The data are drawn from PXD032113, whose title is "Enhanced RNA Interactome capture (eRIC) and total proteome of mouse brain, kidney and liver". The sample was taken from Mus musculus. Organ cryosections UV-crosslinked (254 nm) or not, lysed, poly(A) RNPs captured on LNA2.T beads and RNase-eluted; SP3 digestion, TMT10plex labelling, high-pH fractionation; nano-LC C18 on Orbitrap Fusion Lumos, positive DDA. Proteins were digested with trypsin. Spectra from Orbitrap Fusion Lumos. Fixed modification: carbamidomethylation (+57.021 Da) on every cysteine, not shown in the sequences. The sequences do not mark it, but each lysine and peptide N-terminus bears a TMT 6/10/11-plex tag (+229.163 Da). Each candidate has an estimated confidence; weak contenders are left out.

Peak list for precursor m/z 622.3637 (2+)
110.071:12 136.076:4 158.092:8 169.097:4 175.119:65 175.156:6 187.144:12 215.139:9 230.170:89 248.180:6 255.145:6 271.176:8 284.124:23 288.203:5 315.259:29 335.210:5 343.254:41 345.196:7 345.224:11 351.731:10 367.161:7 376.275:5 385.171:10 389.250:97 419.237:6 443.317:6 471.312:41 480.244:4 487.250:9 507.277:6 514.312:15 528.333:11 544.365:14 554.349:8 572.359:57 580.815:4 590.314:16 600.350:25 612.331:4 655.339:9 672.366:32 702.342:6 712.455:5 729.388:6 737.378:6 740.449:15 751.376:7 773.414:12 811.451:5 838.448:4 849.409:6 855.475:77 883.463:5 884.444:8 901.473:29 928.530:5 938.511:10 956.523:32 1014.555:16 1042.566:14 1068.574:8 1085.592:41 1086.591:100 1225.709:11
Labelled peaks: 175.119: y1 +R | 288.203: y2 +I | 389.250: y3 +T | 672.366: y6 +PAD | 773.414: y7 +T | 901.473: y8 +Q | 343.254: b1 +L | 471.312: b2 +Q | 572.359: b3 +T | 740.449: b5 +PA | 855.475: b6 +D | 956.523: b7 +T | 158.092: y1-NH3 | 271.176: y2-NH3 | 487.250: y4-NH3 | 655.339: y6-NH3 | 883.463: y8-H2O | 884.444: y8-NH3 | 554.349: b3-H2O | 838.448: b6-NH3 | 938.511: b7-H2O | 315.259: a1 | 443.317: a2 | 544.365: a3 | 712.455: a5 | 928.530: a7 | 169.097: internal PA | 187.144: internal TI-CO | 215.139: internal TI | 284.124: internal PAD | 385.171: internal TPAD | 230.170: whole tag
Rank 1: LQTPADTIR - confident
Modifications: only the fixed ones
Molecular formula: C51[13C]4H95N14[15N]O17
Calculated mass: 1242.7135 Da
Intensity explained: 66%
Backbone bonds with an ion: 7 of 8
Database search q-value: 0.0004
Protein: 3'-5' exoribonuclease HELZ2 (Helz2, E9QAM5)
Residues: 145-153
Species: Mus musculus
Neutral mass: 1242.713 Da
Order not fixed by the main ion series: P4-A5